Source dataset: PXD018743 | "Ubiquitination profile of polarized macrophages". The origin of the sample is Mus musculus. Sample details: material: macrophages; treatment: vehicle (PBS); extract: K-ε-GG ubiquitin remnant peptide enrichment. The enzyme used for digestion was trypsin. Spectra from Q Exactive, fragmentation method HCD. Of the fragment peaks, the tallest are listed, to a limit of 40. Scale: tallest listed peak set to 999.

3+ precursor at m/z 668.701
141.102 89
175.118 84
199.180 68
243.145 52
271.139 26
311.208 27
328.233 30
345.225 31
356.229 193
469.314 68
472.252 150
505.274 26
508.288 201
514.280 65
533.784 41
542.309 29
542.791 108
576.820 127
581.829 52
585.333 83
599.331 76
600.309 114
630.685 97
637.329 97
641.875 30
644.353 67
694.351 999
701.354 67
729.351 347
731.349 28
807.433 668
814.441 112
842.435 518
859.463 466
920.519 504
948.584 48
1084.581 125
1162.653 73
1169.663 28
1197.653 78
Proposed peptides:
1. SRLDQELK[GG]LIGEYGLR, very strong
Modifications: a diglycine remnant of ubiquitin on K8
Share of listed intensity explained: 78%
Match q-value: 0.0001
Source protein: Small ribosomal subunit protein uS4 (Rps9, Q6ZWN5)
Residues: 23-38
Protein's organism: Mus musculus
Measured neutral mass: 2003.081 Da
Order taken from the database: S1-D4, G14-L15
Labelled peaks: y1 (175.118), internal LK[GG]-CO (328.233), y3 (345.225), internal LK[GG] (356.229), internal LK[GG]L (469.314), b4 (472.252), y4 (508.288), b8-H2O++ (533.784), b8++ (542.791), y9++ (581.829), b9++ (599.331), b5 (600.309), y5 (637.329), y6 (694.351), a6 (701.354), b6 (729.351), y7 (807.433), a7 (814.441), b7 (842.435), y8 (920.519), b8 (1084.581), y9 (1162.653), a9 (1169.663), b9 (1197.653)